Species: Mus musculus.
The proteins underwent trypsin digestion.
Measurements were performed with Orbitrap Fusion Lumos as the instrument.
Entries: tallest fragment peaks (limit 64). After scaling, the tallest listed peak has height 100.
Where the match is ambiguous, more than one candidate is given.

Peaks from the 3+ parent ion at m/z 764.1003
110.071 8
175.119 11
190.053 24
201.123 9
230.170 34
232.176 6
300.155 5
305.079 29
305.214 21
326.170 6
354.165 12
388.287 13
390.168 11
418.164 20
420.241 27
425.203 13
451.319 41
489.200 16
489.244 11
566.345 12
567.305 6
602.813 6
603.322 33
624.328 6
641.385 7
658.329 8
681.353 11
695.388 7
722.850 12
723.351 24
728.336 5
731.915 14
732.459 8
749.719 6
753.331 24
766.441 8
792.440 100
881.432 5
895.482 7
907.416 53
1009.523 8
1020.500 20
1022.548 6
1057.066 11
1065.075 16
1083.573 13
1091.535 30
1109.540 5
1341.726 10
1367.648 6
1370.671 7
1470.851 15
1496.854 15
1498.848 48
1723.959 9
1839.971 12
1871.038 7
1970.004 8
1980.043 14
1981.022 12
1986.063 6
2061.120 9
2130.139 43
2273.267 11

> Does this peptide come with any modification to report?
Yes, the peptide bears a TMTpro tag on the N-terminus, a TMTpro tag on K9 and a TMTpro tag on K13.

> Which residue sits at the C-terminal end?
Residue: lysine (K).

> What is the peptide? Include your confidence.
[+304.2071]-DFGGITNGK[+304.2071]PEDK[+304.2071] (very strong)

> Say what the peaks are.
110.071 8 n/a
175.119 11 n/a
190.053 24 n/a
201.123 9 n/a
230.170 34 n/a
232.176 6 n/a
300.155 5 n/a
305.079 29 n/a
305.214 21 tag ion
326.170 6 n/a
354.165 12 n/a
388.287 13 n/a
390.168 11 n/a
418.164 20 n/a
420.241 27 b1
425.203 13 n/a
451.319 41 y1
489.200 16 n/a
489.244 11 n/a
566.345 12 y2
567.305 6 b2
602.813 6 n/a
603.322 33 n/a
624.328 6 b3
641.385 7 y6(2+)
658.329 8 n/a
681.353 11 b4
695.388 7 y3
722.850 12 n/a
723.351 24 n/a
728.336 5 n/a
731.915 14 n/a
732.459 8 n/a
749.719 6 n/a
753.331 24 n/a
766.441 8 n/a
792.440 100 y4
881.432 5 n/a
895.482 7 b6
907.416 53 n/a
1009.523 8 b7
1020.500 20 n/a
1022.548 6 n/a
1057.066 11 n/a
1065.075 16 n/a
1083.573 13 n/a
1091.535 30 n/a
1109.540 5 n/a
1341.726 10 n/a
1367.648 6 n/a
1370.671 7 n/a
1470.851 15 a9
1496.854 15 y8
1498.848 48 b9
1723.959 9 n/a
1839.971 12 b12
1871.038 7 y12
1970.004 8 n/a
1980.043 14 n/a
1981.022 12 n/a
1986.063 6 n/a
2061.120 9 n/a
2130.139 43 n/a
2273.267 11 n/a